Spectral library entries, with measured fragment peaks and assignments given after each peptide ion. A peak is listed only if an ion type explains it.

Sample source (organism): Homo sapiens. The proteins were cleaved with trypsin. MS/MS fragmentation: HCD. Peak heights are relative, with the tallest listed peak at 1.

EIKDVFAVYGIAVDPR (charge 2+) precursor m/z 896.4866
```text
136.076 = 0.044 = Y immonium
175.119 = 0.073 = y1+
215.138 = 0.035 = a2+
255.145 = 0.025 = y2-NH3+
272.171 = 1.000 = y2+
343.198 = 0.025 = internal KDV
468.246 = 0.075 = b4-H2O+
486.256 = 0.062 = b4+
490.267 = 0.020 = internal KDVF
567.315 = 0.029 = b5-H2O+
585.323 = 0.044 = b5+
727.409 = 0.061 = y7+
732.384 = 0.026 = b6+
890.473 = 0.096 = y8+
902.492 = 0.021 = b8+
989.543 = 0.056 = y9+
1060.576 = 0.079 = y10+
1065.568 = 0.019 = b9+
1207.644 = 0.109 = y11+
1421.737 = 0.042 = y13+
1422.739 = 0.047 = y13+ M+1
1520.792 = 0.035 = b14+
1521.803 = 0.042 = b14+ M+1
```
Match confidence: confident

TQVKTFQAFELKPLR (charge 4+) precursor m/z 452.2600
```text
120.082 = 0.499 = F immonium
175.120 = 0.257 = y1+
191.119 = 0.086 = internal AF-CO
193.133 = 0.066 = y3++
212.104 = 0.062 = b2-H2O+
219.114 = 0.074 = internal AF
221.129 = 0.138 = internal TF-CO
228.172 = 0.097 = internal VK
230.115 = 0.211 = b2+
242.188 = 0.057 = internal LK
249.125 = 0.078 = internal TF
276.136 = 0.066 = internal FQ
277.119 = 0.098 = internal FE
313.723 = 0.058 = y5++
348.157 = 0.053 = internal AFE
368.229 = 0.061 = y3-NH3+
369.238 = 0.091 = y6-H2O++
385.258 = 1.000 = y3+
487.298 = 0.137 = y8++
513.354 = 0.304 = y4+
542.324 = 0.091 = y9-H2O++
542.817 = 0.174 = y9-NH3++
624.861 = 0.086 = y10++
626.438 = 0.329 = y5+
675.386 = 0.184 = y11++
755.481 = 0.228 = y6+
902.551 = 0.188 = y7+
973.589 = 0.187 = y8+
1101.644 = 0.067 = y9+
```
Match confidence: probable

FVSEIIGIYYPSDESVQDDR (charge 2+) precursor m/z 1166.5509
```text
120.081 = 0.081 = F immonium
175.119 = 0.108 = y1+
217.081 = 0.093 = internal SE
219.149 = 0.089 = a2+
247.144 = 0.125 = b2+
290.145 = 0.161 = y2+
312.154 = 0.070 = internal SEI-H2O
330.165 = 0.180 = internal SEI
334.175 = 0.097 = b3+
429.232 = 0.077 = internal VSEI
443.249 = 0.056 = internal SEII
445.207 = 0.137 = b4-H2O+
463.217 = 0.238 = b4+
533.229 = 0.081 = y4+
548.306 = 0.123 = a5+
558.290 = 0.142 = b5-H2O+
576.301 = 0.268 = b5+
689.387 = 0.078 = b6+
728.397 = 0.076 = b7-H2O+
746.409 = 0.207 = b7+
848.371 = 0.157 = y7+
859.486 = 0.089 = b8+
1050.424 = 0.060 = y9+
1147.483 = 1.000 = y10+
1310.546 = 0.528 = y11+
1473.610 = 0.722 = y12+
1586.698 = 0.102 = y13+
1643.716 = 0.447 = y14+
1756.795 = 0.166 = y15+
```
Match confidence: confident

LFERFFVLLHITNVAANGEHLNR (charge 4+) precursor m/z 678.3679
```text
110.071 = 0.949 = H immonium
120.081 = 0.469 = F immonium
175.119 = 0.321 = y1+
233.164 = 0.302 = a2+
251.149 = 0.342 = internal LH
270.156 = 0.365 = y4++
402.245 = 0.371 = y3+
515.934 = 0.326 = y14+++
516.266 = 0.342 = y14+++ M+1
539.305 = 0.577 = y4+
648.326 = 0.460 = y12++
651.871 = 0.525 = b10++
674.114 = 0.337 = p-NH3++++
674.366 = 0.511 = p-NH3++++ M+1
674.615 = 0.362 = p-NH3++++ M+2
725.370 = 0.492 = y6+
815.959 = 0.372 = b13++
816.458 = 0.624 = b13++ M+1
839.411 = 0.415 = y7+
865.489 = 0.621 = b14++
910.452 = 0.479 = y8+
939.508 = 0.339 = b7+
981.486 = 0.385 = y9+
1052.593 = 0.521 = b8+
1165.679 = 1.000 = b9+
```
Match confidence: confident

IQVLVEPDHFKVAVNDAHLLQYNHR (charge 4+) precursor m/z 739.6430
```text
110.071 = 0.153 = H immonium
175.119 = 0.085 = y1+
185.164 = 0.160 = internal VL-CO
213.159 = 0.228 = internal VL
225.123 = 0.134 = b2-NH3+
242.149 = 1.000 = b2+
312.226 = 0.075 = internal VLV
341.217 = 0.336 = b3+
540.785 = 0.118 = y8++
576.311 = 0.102 = y9++
589.289 = 0.082 = y4+
688.028 = 0.112 = y17+++
688.359 = 0.174 = y17+++ M+1
717.342 = 0.188 = y5+
758.721 = 0.364 = y19+++
759.055 = 0.609 = y19+++ M+1
775.897 = 0.078 = y13++
801.740 = 0.123 = y20+++
825.428 = 0.074 = y14++
830.426 = 0.432 = y6+
834.757 = 0.316 = y21+++
872.454 = 0.419 = y22+++
889.476 = 0.166 = y15++
905.477 = 0.418 = y23+++
943.508 = 0.327 = y7+
1080.562 = 0.115 = y8+
1137.584 = 0.289 = y19++
1202.102 = 0.089 = y20++
1251.622 = 0.096 = y21++
```
Match confidence: confident